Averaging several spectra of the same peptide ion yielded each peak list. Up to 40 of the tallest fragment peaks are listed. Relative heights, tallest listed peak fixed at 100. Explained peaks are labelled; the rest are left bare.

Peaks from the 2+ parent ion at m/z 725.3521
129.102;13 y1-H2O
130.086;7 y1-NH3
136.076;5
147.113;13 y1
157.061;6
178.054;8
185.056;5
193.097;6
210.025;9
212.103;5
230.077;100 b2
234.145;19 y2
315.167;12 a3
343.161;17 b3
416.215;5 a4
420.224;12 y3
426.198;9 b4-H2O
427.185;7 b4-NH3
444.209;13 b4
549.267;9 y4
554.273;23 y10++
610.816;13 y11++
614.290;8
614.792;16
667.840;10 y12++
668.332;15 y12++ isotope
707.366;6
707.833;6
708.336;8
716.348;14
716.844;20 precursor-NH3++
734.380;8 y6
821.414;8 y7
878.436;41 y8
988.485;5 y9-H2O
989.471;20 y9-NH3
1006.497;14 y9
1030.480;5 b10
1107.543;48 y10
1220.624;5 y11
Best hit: N[Deamidated]NITQGSGKEWSK
Estimated confidence: toss-up, 60%
Lower-ranked matches: NN[Deamidated]ITQGSGKEWSK [long shot, 35%]
The site of the modification is ambiguous.

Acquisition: Taxonomy: Escherichia coli. How were the ions fragmented? By HCD.